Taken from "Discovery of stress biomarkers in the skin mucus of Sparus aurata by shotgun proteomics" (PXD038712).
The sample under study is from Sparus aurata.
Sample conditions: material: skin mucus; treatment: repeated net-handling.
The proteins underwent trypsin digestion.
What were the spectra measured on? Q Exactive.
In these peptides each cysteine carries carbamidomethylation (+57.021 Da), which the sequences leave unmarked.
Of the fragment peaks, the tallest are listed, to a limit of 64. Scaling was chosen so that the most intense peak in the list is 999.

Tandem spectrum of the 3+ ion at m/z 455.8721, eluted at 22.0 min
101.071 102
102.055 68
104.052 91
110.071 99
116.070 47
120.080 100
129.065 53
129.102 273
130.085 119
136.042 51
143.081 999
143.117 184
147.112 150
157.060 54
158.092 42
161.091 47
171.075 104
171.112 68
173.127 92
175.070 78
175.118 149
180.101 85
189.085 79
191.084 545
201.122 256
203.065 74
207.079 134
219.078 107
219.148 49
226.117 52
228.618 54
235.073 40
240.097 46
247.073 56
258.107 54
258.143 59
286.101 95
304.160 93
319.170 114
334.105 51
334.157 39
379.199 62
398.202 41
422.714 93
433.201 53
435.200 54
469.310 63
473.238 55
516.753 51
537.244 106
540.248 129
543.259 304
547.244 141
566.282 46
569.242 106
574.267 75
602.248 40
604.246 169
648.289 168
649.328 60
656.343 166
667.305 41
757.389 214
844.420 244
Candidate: SMDSTSTLSHGSR (confidence 0.99)
Modifications: none
Molecular formula: C52H88N18O23S
Cleavages seen: 10 of 12
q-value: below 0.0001
Protein's organism: Sparus aurata
Order not shown by the fragments: S1-M2, G11-S12
Assigned peaks:
* 175.12 = y1+ +R
* 319.17 = y3+ +GS
* 228.62 = y4++ +H
* 543.26 = y5+ +S
* 656.34 = y6+ +L
* 757.39 = y7+ +T
* 379.20 = y7++
* 844.42 = y8+ +S
* 422.71 = y8++
* 473.24 = y9++ +T
* 516.75 = y10++ +S
* 574.27 = y11++ +D
* 219.08 = b2+ +SM
* 334.11 = b3+ +D
* 158.09 = y1-NH3+
* 191.08 = a2+
* 104.05 = immonium M
* 110.07 = immonium H